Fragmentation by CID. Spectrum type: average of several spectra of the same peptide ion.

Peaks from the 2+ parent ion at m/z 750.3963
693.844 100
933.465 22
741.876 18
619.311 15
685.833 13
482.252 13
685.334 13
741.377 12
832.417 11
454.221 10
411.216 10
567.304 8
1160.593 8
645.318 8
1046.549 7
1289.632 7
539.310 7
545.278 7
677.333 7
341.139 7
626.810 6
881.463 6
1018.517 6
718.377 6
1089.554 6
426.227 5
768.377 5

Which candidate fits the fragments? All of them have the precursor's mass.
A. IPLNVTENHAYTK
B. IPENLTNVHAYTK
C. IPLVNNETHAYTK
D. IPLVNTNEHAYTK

B = IPENLTNVHAYTK.

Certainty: firm, 99%
Identified fragments:
  341.139 int PEN
  411.216 y3
  426.227 a4
  454.221 b4
  482.252 y4
  539.310 a5
  545.278 b10^2+
  567.304 b5
  619.311 y5
  626.810 b11^2+
  645.318 y11^2+
  677.333 b12^2+
  685.334 y12-NH3^2+
  685.833 y12-NH3^2+ M+1
  693.844 y12^2+
  718.377 y6
  741.377 parent-H2O^2+
  741.876 parent-NH3^2+
  832.417 y7
  881.463 b8
  933.465 y8
  1018.517 b9
  1046.549 y9
  1089.554 b10
  1160.593 y10
  1289.632 y11